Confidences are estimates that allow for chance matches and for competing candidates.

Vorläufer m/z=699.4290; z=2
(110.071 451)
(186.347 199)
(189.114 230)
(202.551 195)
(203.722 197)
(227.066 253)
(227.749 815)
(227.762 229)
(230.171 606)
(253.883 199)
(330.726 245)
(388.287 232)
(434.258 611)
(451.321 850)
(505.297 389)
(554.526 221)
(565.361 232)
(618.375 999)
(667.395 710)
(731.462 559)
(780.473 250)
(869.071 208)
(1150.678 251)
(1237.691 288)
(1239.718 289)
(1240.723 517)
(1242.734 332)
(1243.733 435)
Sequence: (+304.21)-EAIISEK(+304.21)
Conf.: 0.95
Other possibilities: none in contention
Chemical formula: C50[13C]14H110N10[15N]4O19
Theoretical neutral mass: 1396.8423 Da
Backbone bonds with an ion: 5 of 6
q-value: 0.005
Protein: Chromodomain-helicase-DNA-binding protein 7 (CHD7, Q9P2D1)
Protein positions: 1956-1962
Residues whose order the peaks leave open: S5-E6
Peaks accounted for:
434.258: b1
451.321: y1
505.297: b2
618.375: b3
667.395: y3
731.462: b4
780.473: y4

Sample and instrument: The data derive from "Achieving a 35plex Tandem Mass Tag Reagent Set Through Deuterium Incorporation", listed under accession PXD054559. Species: Homo sapiens. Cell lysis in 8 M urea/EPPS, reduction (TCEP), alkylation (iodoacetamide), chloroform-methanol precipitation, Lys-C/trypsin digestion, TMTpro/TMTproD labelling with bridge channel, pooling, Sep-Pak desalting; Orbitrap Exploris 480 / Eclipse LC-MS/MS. Recorded for this sample: material: cells. Protease: trypsin. Fragmented using HCD.